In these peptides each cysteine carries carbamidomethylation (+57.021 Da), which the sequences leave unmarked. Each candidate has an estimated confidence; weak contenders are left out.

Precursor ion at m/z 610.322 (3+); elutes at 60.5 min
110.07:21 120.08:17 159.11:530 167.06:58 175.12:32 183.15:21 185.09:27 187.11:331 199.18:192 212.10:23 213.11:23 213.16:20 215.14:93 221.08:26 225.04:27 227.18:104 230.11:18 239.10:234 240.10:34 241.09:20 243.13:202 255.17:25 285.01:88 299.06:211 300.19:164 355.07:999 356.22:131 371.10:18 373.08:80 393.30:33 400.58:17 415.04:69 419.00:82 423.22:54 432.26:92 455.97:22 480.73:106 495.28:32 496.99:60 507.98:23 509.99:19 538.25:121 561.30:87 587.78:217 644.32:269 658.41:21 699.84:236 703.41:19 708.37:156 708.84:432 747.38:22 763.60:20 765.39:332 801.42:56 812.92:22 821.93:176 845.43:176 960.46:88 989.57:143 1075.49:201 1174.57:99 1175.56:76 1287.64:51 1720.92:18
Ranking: {"SVIIELVDDHFEGSLR": 0.99}
Molecular formula: C81H129N21O27
Monoisotopic mass: 1827.9367 Da
Explained intensity: 63%
Cleavages seen: 12 of 15
Source protein: tRNA-splicing endonuclease subunit Sen2 (TSEN2, Q8NCE0)
Position in protein: 381-396
Organism: Homo sapiens
Order not shown by the fragments: S1-V2, G13-L15
Assigned peaks:
| m/z | ion |
|---|---|
| 175.12 | y1 |
| 432.26 | y4 |
| 561.30 | y5 |
| 708.37 | y6 |
| 845.43 | y7 |
| 423.22 | y7(2+) |
| 960.46 | y8 |
| 480.73 | y8(2+) |
| 1075.49 | y9 |
| 538.25 | y9(2+) |
| 587.78 | y10(2+) |
| 1287.64 | y11 |
| 644.32 | y11(2+) |
| 708.84 | y12(2+) |
| 765.39 | y13(2+) |
| 821.93 | y14(2+) |
| 187.11 | b2 |
| 300.19 | b3 |
| 699.84 | y12-18(2+) |
| 812.92 | y14-18(2+) |
| 159.11 | a2 |
| 199.18 | int(II-28) |
| 213.16 | int(VI) |
| 215.14 | int(IE-28) |
| 227.18 | int(II) |
| 243.13 | int(IE) |
| 356.22 | int(IIE) |
| 110.07 | imm H |
| 120.08 | imm F |

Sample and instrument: The material is from Homo sapiens. Fragmentation was done with HCD.